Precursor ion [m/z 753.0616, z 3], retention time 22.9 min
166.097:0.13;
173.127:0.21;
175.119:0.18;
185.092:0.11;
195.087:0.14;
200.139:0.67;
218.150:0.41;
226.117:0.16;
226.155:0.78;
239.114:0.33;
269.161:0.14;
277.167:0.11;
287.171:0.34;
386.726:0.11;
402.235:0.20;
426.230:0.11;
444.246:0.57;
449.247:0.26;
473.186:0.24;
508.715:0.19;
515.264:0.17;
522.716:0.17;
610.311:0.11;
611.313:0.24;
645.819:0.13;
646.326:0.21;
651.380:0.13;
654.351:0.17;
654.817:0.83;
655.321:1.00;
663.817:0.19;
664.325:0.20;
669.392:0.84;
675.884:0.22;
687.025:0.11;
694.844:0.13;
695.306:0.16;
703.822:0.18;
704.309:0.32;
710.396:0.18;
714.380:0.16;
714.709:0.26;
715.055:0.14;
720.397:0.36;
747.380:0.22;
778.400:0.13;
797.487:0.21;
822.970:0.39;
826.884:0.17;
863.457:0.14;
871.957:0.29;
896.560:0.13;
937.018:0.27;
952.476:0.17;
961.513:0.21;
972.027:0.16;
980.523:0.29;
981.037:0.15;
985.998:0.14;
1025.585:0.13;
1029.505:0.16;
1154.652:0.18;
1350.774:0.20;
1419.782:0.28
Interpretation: AKSPMPKS(ph)PVEEVKPKPEAK, firm
PTMs: phosphorylation on S8; Chemical formula: C97H166N25O32PS; Theoretical neutral mass: 2256.1589 Da; Explained intensity: 47%; Bonds covered: 9 of 19; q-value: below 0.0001; Source protein: Neurofilament medium polypeptide (Nefm, P08553); Protein positions: 603-622; Observed mass: 2256.163 Da
Ion assignments: 185.09 (internal SP) | 200.14 (b2) | 218.15 (y2) | 226.16 (internal PK) | 269.16 (b3-H2O) | 287.17 (b3) | 426.23 (y4-H2O) | 444.25 (y4) | 515.26 (b5) | 651.38 (y6-H2O) | 669.39 (y6) | 675.88 (y12++) | 710.40 (y13-H3PO4++) | 720.40 (p-H3PO4+++) | 747.38 (p-NH3+++) | 797.49 (y7) | 822.97 (y15-H3PO4++) | 871.96 (y15++) | 896.56 (y8) | 937.02 (y17-H3PO4++) | 980.52 (y18-H3PO4++) | 986.00 (y17++) | 1350.77 (y12) | 1419.78 (y13-H3PO4)

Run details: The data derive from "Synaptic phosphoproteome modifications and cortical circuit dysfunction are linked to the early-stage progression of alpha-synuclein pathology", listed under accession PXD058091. The analysed material came from Mus musculus. Sample details: strain: C57; material: sensorimotor cortex homogenate; treatment: alpha-synuclein preformed fibrils; time: 3 months post-injection; extract: phosphopeptide enrichment (PolyMAC). Digestion: trypsin. The spectra come from Orbitrap Fusion Lumos, and fragmentation was by HCD.